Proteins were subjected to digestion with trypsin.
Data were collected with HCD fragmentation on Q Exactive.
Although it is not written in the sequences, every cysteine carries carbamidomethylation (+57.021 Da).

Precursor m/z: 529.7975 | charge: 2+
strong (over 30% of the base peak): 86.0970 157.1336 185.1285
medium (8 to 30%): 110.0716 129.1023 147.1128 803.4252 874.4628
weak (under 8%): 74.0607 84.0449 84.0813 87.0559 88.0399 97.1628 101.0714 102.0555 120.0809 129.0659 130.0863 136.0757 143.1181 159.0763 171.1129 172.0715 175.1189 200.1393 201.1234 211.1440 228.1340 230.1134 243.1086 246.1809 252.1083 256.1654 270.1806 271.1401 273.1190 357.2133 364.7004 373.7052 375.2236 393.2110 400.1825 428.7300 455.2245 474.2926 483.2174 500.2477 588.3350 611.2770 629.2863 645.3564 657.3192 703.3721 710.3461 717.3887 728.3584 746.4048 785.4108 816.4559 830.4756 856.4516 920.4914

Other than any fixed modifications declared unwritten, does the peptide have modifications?
No, none.

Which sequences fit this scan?
ALAGTGNVEVK (0.99)

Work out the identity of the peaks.
- 74.0607: imm T
- 84.0449: imm E-18
- 84.0813: imm K-17
- 86.0970: imm L/I
- 87.0559: imm N
- 101.0714: int AG-28
- 102.0555: imm E
- 129.0659: int AG
- 129.1023: y1-18
- 130.0863: y1-17
- 147.1128: y1
- 157.1336: a2
- 159.0763: int GT
- 172.0715: int GN
- 185.1285: b2
- 230.1134: int AGT
- 246.1809: y2
- 256.1654: b3
- 271.1401: int GNV
- 273.1190: int TGN
- 357.2133: y3-18
- 364.7004: y7-18^2
- 373.7052: y7^2
- 375.2236: y3
- 393.2110: y8-18^2
- 400.1825: int GNVE
- 428.7300: y9-18^2
- 474.2926: y4
- 588.3350: y5
- 645.3564: y6
- 746.4048: y7
- 785.4108: y8-18
- 803.4252: y8
- 856.4516: y9-18
- 874.4628: y9

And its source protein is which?
Elongation factor Tu (tuf, L7VVM9, Thermoclostridium stercorarium), residues 37 to 47.